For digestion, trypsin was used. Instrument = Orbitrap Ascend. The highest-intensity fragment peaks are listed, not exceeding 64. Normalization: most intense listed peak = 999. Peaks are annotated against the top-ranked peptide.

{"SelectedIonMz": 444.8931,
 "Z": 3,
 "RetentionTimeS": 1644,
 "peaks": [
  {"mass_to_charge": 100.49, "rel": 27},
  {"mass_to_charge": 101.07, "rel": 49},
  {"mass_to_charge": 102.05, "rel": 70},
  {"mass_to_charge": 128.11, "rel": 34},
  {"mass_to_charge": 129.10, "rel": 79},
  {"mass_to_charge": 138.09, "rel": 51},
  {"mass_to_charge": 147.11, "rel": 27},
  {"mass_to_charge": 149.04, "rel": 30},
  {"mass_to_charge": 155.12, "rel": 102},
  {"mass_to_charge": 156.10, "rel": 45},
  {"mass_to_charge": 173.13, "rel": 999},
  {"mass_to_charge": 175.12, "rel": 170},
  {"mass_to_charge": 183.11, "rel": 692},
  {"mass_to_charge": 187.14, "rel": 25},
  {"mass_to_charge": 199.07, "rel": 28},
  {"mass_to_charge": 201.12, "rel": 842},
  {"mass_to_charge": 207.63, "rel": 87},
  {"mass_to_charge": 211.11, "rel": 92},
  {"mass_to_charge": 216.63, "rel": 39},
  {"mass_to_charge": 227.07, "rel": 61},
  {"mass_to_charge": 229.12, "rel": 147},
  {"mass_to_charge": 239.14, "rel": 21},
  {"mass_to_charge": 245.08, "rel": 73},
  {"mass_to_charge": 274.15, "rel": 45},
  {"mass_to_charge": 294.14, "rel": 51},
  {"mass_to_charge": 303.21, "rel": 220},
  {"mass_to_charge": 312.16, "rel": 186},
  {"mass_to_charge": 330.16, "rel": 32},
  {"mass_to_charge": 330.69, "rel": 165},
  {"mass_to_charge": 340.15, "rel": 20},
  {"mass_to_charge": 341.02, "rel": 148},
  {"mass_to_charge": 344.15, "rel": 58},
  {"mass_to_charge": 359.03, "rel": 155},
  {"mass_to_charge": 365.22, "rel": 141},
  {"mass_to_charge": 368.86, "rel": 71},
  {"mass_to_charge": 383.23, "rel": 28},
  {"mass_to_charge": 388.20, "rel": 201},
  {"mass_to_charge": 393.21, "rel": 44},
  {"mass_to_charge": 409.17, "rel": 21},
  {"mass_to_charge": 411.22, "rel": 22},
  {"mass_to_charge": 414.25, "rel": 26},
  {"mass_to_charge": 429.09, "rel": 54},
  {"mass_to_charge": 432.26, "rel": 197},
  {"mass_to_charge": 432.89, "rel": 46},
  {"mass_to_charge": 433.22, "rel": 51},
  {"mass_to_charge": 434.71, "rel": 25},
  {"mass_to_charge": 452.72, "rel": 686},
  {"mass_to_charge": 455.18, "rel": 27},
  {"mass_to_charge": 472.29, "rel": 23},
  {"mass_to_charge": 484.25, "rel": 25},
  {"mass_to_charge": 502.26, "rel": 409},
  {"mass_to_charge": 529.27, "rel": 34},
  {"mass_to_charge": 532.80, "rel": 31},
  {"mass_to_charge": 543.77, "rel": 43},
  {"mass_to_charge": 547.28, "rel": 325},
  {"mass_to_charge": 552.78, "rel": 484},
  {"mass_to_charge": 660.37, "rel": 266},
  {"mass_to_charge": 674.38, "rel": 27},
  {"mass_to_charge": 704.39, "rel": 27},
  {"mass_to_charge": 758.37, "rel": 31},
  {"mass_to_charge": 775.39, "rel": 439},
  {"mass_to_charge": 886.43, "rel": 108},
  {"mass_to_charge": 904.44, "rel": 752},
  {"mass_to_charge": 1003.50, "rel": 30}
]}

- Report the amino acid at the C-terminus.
  Arginine [R].

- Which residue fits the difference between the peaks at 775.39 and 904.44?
  The residue mass of glutamate (E) is 129.04, which matches the gap of 129.05.

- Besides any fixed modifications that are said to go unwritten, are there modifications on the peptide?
  Negative.

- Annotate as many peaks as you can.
  102.05 (a_1); 175.12 (y_1); 201.12 (a_2); 207.63 (y_3-H2O++); 211.11 (b_2-H2O); 216.63 (y_3++); 227.07 (int ED-H2O); 229.12 (b_2); 245.08 (int ED); 274.15 (y_4++); 303.21 (y_2); 312.16 (b_3-H2O); 330.16 (b_3); 330.69 (y_5++); 344.15 (int VED); 368.86 (y_9+++); 388.20 (y_6++); 411.22 (b_4-H2O); 414.25 (y_3-H2O); 432.26 (y_3); 452.72 (y_7++); 502.26 (y_8++); 529.27 (y_4-H2O); 543.77 (y_9-H2O++); 547.28 (y_4); 552.78 (y_9++); 660.37 (y_5); 758.37 (y_6-NH3); 775.39 (y_6); 886.43 (y_7-H2O); 904.44 (y_7); 1003.50 (y_8)

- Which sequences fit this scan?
  EVTVEDLDEKR (confident, 99%)